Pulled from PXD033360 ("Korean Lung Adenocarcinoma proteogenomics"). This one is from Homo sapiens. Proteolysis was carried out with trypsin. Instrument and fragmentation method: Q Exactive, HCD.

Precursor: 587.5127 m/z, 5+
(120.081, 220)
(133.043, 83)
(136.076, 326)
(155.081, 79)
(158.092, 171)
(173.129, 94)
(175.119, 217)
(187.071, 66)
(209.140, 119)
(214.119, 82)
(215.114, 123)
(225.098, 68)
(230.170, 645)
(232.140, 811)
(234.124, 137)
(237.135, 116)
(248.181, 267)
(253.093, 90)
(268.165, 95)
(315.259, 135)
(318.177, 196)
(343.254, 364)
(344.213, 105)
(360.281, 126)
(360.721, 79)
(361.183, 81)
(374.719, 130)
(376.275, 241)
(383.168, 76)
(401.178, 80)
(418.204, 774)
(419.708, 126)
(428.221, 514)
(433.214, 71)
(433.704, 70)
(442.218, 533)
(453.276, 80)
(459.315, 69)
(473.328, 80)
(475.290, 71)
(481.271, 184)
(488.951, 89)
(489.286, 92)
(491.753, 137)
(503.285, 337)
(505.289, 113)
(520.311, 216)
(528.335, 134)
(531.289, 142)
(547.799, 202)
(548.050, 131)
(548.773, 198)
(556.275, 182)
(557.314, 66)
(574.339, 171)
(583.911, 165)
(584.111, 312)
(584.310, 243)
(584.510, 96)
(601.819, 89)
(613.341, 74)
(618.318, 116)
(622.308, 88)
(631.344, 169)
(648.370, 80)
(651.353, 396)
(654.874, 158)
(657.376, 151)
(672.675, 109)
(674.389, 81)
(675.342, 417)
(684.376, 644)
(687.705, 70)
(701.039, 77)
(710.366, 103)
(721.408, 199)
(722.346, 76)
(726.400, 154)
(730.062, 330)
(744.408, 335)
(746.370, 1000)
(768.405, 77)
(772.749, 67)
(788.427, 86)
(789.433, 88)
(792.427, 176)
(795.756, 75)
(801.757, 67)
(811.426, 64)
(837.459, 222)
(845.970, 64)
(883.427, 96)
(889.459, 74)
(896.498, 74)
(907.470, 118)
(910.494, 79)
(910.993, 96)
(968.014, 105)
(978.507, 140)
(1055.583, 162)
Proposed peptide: [+229.1629]-LC[+57.0215]QDHVNFPERPRPGLLGSIGEGR - almost certain
Modified residues: a TMT 6/10/11-plex tag on the N-terminus and carbamidomethylation on C2
Calculated mass: 2932.5293 Da
Mass error: -0.7 ppm
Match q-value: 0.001
Protein match: Isoform 2 of Proto-oncogene c-Rel (REL, Q04864-2)
Protein positions: 303-326
Organism: Homo sapiens
Precursor neutral mass: 2932.527 Da
Order not shown by the fragments: P9-E10, P12-R13, P14-L16
Fragment matches: 175.12: y1 | 232.14: y2 | 361.18: y3 | 418.20: y4 | 531.29: y5 | 618.32: y6 | 675.34: y7 | 788.43: y8 | 1055.58: y11 | 654.87: y13^2 | 488.95: y14^3 | 845.97: y16^2 | 613.34: y17^3 | 651.35: y18^3 | 684.38: y19^3 | 730.06: y20^3 | 768.41: y21^3 | 343.25: b1 | 503.29: b2 | 631.34: b3 | 746.37: b4 | 883.43: b5 | 442.22: b5^2 | 491.75: b6^2 | 548.77: b7^2 | 622.31: b8^2 | 772.75: b18^3 | 801.76: b19^3 | 158.09: y1-17 | 215.11: y2-17 | 401.18: y4-17 | 837.46: y16-17^2 | 910.49: y17-18^2 | 910.99: y17-17^2 | 968.01: y18-17^2 | 433.21: b5-18^2 | 433.70: b5-17^2 | 315.26: a1 | 475.29: a2 | 583.91: parent-18^5 | 584.11: parent-17^5 | 155.08: int. PG | 187.07: int. GE | 209.14: int. HV-28 | 214.12: int. VN | 225.10: int. DH-28 | 237.14: int. HV | 253.09: int. DH | 268.17: int. PGL | 120.08: imm F | 133.04: imm C(cam) | 230.17: cleaved tag | 489.29: y14^3+i | 584.31: parent-17^5+i | 584.51: parent-17^5+2i | 789.43: y8+i